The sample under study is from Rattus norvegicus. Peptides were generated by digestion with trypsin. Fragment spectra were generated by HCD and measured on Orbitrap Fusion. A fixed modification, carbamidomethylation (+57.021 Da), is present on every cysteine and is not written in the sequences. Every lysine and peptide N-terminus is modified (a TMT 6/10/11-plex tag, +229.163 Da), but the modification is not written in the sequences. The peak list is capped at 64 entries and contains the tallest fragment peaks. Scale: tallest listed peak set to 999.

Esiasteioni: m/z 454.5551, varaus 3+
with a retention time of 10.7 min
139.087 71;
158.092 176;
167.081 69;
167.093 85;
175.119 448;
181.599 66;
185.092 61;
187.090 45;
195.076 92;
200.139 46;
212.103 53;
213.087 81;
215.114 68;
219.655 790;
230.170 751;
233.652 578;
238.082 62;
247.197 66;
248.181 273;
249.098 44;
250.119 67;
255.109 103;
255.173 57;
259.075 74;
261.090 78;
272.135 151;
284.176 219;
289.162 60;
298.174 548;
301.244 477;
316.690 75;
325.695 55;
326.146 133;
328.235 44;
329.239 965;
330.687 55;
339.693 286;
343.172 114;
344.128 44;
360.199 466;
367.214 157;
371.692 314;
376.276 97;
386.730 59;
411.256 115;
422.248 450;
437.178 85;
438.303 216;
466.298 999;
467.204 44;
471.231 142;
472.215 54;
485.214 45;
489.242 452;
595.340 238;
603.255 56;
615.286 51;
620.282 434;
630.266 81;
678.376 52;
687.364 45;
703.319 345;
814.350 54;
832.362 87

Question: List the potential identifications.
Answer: VHEM(ox)MEANR [secure]

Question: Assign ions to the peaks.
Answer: {"175.119": "y1 +R", "289.162": "y2 +N", "360.199": "y3 +A", "489.242": "y4 +E", "620.282": "y5 +M", "329.239": "b1 +V", "466.298": "b2 +H", "233.652": "b2++", "595.340": "b3 +E", "298.174": "b3++", "371.692": "b4++ +M(ox)", "158.092": "y1-NH3", "272.135": "y2-NH3", "343.172": "y3-NH3", "471.231": "y4-H2O", "472.215": "y4-NH3", "603.255": "y5-NH3", "703.319": "y6-CH4SO", "832.362": "y7-CH4SO", "678.376": "b4-CH4SO", "301.244": "a1", "438.303": "a2", "261.090": "internal ME", "230.170": "intact tag"}